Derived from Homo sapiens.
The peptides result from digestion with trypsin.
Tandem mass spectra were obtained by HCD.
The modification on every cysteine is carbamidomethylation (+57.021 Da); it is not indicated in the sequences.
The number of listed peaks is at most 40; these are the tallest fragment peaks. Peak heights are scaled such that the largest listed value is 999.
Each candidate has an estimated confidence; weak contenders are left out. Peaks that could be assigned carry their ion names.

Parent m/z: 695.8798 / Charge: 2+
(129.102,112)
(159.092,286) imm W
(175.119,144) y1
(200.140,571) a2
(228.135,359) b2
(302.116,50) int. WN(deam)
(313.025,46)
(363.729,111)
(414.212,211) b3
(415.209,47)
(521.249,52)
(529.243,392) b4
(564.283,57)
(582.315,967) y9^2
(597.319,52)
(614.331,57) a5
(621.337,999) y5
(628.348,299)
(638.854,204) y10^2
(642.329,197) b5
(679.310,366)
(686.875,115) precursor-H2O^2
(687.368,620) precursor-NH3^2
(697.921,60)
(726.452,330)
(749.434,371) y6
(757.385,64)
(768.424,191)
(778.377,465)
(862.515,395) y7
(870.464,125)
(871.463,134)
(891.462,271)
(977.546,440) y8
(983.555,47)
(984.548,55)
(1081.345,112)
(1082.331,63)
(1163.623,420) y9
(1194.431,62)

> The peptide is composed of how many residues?
Residues: 11.

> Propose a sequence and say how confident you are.
NLWN(deam)LKPFTTR
Posterior probability: 99%

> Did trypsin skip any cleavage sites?
Zero.

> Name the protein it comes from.
Signal transducer and activator of transcription 5A (STAT5A, P42229), residues 639 to 649.

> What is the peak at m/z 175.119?
Peak at m/z 175.119, assigned y1: the last residue (R), charge 1+.